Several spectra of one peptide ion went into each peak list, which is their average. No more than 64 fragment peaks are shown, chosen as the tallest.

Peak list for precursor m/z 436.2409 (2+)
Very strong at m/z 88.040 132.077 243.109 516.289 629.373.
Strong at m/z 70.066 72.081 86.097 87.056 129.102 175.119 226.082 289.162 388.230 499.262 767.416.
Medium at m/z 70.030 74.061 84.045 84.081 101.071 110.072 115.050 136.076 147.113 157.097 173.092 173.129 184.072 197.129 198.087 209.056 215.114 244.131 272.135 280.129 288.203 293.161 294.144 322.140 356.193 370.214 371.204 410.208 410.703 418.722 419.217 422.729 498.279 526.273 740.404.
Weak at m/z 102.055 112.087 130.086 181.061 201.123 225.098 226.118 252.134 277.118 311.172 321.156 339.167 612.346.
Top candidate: NQIQVNR (prob. 0.99)
Explained intensity: 56%
Taxon: Escherichia coli
Marked peaks: 72.081 immonium V; 84.045 immonium Q-NH3; 86.097 immonium L/I; 87.056 a1; 101.071 immonium Q; 112.087 immonium R-NH3; 175.119 y1; 215.114 a2; 225.098 b2-H2O; 226.082 b2-NH3; 243.109 b2; 272.135 y2-NH3; 289.162 y2; 339.167 b3-NH3; 356.193 b3; 370.214 y3-H2O; 371.204 y3-NH3; 388.230 y3; 498.279 y4-H2O; 499.262 y4-NH3; 516.289 y4; 612.346 y5-NH3; 629.373 y5; 740.404 y6-NH3

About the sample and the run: The biological material was derived from Escherichia coli. The fragments were produced by HCD.